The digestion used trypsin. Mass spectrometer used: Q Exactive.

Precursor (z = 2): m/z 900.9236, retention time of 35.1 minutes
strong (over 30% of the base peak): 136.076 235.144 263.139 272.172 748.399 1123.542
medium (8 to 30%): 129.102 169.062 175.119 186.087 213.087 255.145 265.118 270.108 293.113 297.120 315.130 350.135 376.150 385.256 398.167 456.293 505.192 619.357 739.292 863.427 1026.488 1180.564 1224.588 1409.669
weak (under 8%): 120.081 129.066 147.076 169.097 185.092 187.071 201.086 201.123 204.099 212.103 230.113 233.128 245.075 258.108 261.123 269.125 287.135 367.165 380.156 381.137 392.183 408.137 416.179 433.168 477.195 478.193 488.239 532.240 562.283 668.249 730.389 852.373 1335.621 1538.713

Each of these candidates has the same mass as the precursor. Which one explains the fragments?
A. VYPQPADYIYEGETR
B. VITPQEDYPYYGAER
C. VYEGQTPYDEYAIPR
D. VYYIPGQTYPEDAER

C fits best. b and y ions with a match: 3 for A, 1 for B, 14 for C and 3 for D.

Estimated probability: 0.99
Peak annotations: immonium Y 136.08, internal-EG-H2O 169.06, y1 175.12, internal-GQ 186.09, internal-EG 187.07, internal-QT-H2O 212.10, internal-QT 230.11, internal-PY-CO 233.13, a2 235.14, internal-DE 245.08, y2-NH3 255.15, internal-PY 261.12, b2 263.14, internal-YE-CO 265.12, internal-GQT-H2O 269.13, y2 272.17, internal-GQT 287.14, internal-YE 293.11, internal-EGQ-H2O 297.12, internal-EGQ 315.13, internal-YEG 350.14, internal-PYD 376.15, y3 385.26, b3 392.18, internal-YDE 408.14, internal-EGQT 416.18, y4 456.29, internal-TPYD 477.20, internal-YEGQ 478.19, internal-PYDE 505.19, y5 619.36, y6-H2O 730.39, internal-PYDEYA 739.29, y6 748.40, y7 863.43, y8 1026.49, y9 1123.54, y10 1224.59, y11-NH3 1335.62, y12 1409.67, y13 1538.71